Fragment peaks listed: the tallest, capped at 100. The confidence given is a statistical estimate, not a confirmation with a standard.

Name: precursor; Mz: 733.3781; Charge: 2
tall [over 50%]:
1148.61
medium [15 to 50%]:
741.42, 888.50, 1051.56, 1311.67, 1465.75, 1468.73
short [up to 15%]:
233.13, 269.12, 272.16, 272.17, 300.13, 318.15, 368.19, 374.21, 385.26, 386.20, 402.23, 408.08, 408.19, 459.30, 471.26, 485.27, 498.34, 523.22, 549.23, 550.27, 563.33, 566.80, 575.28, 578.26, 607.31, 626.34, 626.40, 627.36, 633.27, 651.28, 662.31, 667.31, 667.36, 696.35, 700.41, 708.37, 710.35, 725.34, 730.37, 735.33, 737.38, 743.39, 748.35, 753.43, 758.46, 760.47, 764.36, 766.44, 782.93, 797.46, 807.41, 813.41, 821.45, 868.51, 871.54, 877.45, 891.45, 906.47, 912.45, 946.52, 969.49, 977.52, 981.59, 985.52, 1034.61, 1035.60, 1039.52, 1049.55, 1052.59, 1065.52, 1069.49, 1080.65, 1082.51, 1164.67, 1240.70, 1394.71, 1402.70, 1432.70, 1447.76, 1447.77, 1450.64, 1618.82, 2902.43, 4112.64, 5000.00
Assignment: GPYPYFDQIIPR
Confidence in the match: 99%
Modified residues: none; Precursor mass error: +1.0 ppm; Intensity explained: 57%; Bond coverage: 9 of 11; Order not fixed by the main ion series: G1-P2, P11-R12
What each peak is: 1148.61 (y(9)); 888.50 (y(7)); 1465.75 (parent); 1311.67 (y(10)); 1051.56 (y(8)); 741.42 (y(6)); 626.40 (y(5)); 318.15 (b(3)); 523.22 (PYFD internal); 725.34 (b(6)); 651.28 (PYFDQ internal); 408.19 (PYF internal); 578.26 (b(5)); 272.17 (y(2)); 498.34 (y(4)); 550.27 (a(5)); 300.13 (b(3)-H2O); 385.26 (y(3)); 696.35 (y(11)-NH3²⁺)

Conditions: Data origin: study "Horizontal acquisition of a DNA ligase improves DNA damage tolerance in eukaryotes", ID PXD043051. The material is from Adineta vaga. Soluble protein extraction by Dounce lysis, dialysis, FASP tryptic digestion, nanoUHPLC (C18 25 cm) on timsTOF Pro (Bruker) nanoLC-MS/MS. Digested with trypsin. Source instrument: timsTOF Pro.